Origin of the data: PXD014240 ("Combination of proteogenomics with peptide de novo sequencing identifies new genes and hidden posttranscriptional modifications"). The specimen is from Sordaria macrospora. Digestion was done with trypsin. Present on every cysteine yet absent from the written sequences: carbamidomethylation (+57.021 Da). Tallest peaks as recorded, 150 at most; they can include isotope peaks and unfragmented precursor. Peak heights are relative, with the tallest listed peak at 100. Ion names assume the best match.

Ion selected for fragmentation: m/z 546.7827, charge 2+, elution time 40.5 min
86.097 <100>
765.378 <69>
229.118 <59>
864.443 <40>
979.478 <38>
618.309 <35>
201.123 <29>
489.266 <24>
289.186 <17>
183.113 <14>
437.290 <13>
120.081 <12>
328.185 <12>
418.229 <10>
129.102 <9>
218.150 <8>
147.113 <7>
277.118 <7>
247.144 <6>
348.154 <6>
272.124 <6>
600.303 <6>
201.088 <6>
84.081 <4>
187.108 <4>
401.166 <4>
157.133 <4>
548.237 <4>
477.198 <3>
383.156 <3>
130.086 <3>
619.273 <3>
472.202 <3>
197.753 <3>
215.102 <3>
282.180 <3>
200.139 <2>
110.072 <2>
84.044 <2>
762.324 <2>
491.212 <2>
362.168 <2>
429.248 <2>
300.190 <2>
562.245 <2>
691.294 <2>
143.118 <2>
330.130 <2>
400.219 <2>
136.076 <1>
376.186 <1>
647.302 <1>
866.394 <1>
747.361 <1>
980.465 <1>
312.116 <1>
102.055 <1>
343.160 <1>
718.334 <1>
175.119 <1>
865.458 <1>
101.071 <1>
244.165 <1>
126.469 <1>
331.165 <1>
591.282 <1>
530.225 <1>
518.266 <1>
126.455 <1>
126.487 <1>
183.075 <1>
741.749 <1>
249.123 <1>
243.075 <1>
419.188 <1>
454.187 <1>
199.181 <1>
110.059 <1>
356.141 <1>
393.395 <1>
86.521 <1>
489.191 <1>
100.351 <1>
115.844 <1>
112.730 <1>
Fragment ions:
147.113	y1 +K
218.150	y2 +A
289.186	y3 +A
418.229	y4 +E
489.266	y5 +A
618.309	y6 +E
765.378	y7 +F
864.443	y8 +V
979.478	y9 +D
229.118	b2 +ID
328.185	b3 +V
129.102	y1-H2O
130.086	y1-NH3
200.139	y2-H2O
400.219	y4-H2O
600.303	y6-H2O
747.361	y7-H2O
201.123	a2
300.190	a3
183.075	internal-EA-H2O
187.108	internal-DV-CO
201.088	internal-EA
215.102	internal-DV
247.144	internal-VF
249.123	internal-FE-CO
272.124	internal-AEA
277.118	internal-FE
330.130	internal-EAE
343.160	internal-AEAA
348.154	internal-FEA
362.168	internal-DVF
376.186	internal-VFE
401.166	internal-EAEA
477.198	internal-FEAE
491.212	internal-DVFE
84.044	Imm-E-H2O
84.081	Imm-K-NH3
86.097	Imm-L/I
102.055	Imm-E
120.081	Imm-F
Sequence: IDVFEAEAAK (99%)
Calculated monoisotopic mass: 1091.5499 Da
Intensity explained: 86%
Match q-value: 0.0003
From protein: GMP synthase [glutamine-hydrolyzing] (SMACR_09163, A0A8S8ZY63)
Species: Sordaria macrospora
Neutral mass: 1091.551 Da
Stretches of unproven order: none